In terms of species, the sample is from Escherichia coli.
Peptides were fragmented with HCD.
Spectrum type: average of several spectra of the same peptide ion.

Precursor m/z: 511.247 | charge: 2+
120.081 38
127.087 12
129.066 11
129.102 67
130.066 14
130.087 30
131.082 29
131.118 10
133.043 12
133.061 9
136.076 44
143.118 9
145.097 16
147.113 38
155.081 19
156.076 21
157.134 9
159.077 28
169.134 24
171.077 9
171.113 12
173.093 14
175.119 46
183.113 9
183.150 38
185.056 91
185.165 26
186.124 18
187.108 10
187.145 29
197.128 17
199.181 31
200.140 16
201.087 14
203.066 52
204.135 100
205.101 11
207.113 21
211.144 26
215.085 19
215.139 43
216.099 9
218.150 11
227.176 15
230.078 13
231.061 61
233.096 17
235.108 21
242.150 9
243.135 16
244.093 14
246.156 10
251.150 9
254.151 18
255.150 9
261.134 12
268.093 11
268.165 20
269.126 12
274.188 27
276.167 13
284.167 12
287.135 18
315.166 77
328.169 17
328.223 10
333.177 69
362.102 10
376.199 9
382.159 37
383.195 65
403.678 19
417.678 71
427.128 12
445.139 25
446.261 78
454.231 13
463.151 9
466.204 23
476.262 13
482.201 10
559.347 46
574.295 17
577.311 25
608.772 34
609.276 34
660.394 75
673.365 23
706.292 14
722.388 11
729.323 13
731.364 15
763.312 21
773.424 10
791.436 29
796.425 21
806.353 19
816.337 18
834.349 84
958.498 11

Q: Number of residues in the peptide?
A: It contains 9 residues.

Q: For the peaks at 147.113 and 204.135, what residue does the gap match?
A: Gap 57.022: glycine (G), residue mass 57.021.

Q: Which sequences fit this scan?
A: {"DDMTIIEGK": "high, 99%"}

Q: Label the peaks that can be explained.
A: 129.102: y1-H2O, 130.087: y1-NH3, 147.113: y1, 186.124: y2-H2O, 187.108: y2-NH3, 203.066: a2, 204.135: y2, 231.061: b2, 315.166: y3-H2O, 328.223: internal TII, 333.177: y3, 362.102: b3, 445.139: b4-H2O, 446.261: y4, 463.151: b4, 559.347: y5, 660.394: y6, 773.424: y7-H2O, 791.436: y7

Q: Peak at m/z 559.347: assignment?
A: The ion at m/z 559.347 is y5, corresponding to the last 5 residues (IIEGK), charge 1+.

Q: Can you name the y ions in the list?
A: y1, y2, y3, y4, y5, y6 and y7.

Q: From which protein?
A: UPF0337 protein YjbJ (yjbJ, P68206), residues 27 to 35.

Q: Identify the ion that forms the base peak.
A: m/z 204.135 is assigned as y2, that is, the last 2 residues (GK), charge 1+.